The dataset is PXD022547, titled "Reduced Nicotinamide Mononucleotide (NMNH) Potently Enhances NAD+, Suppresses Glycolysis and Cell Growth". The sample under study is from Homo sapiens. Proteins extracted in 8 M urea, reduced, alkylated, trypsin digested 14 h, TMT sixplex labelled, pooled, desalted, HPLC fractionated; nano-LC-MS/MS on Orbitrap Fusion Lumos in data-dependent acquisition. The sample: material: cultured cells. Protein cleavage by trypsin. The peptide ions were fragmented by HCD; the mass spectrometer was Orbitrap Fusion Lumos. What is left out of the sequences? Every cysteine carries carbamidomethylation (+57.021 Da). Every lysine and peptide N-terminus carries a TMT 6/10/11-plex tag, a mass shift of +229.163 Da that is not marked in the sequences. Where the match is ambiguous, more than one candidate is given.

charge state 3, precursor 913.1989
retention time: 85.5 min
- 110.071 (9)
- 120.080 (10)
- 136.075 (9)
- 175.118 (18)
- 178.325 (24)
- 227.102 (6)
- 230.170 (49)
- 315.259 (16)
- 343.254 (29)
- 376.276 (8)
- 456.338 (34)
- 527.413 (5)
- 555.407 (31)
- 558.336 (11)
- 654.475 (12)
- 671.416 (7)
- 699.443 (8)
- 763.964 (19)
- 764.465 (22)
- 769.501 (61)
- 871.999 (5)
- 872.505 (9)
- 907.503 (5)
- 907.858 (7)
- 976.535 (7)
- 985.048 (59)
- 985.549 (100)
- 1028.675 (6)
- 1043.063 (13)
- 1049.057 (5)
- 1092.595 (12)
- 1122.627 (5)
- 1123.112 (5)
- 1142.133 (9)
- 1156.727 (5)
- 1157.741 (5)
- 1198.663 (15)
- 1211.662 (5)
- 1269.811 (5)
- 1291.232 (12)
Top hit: LLVVDPETDEQLQKLGVQVR (prob. 0.99)
Modifications: only the fixed ones
Elemental formula: C116[13C]8H211N29[15N]2O37
Matched intensity: 77%
Backbone bonds with an ion: 14 of 19
Protein's organism: Homo sapiens
Neutral mass: 2736.575 Da
Residues the ladder does not order: P6-E7, T8-D9, G16-V19
Labelled peaks:
| m/z | ion |
|---|---|
| 175.118 | y1+ |
| 227.102 | internal PE |
| 230.170 | cleaved tag |
| 315.259 | a1+ |
| 343.254 | b1+ |
| 456.338 | b2+ |
| 527.413 | a3+ |
| 555.407 | b3+ |
| 558.336 | y5+ |
| 654.475 | b4+ |
| 671.416 | y6+ |
| 699.443 | y10++ |
| 763.964 | y11++ |
| 764.465 | y11++ iso1 |
| 769.501 | b5+ |
| 871.999 | y13++ |
| 872.505 | y13++ iso1 |
| 976.535 | y15-NH3++ |
| 985.048 | y15++ |
| 985.549 | y15++ iso1 |
| 1028.675 | y7+ |
| 1156.727 | y8+ |
| 1211.662 | b9+ |
| 1269.811 | y9+ |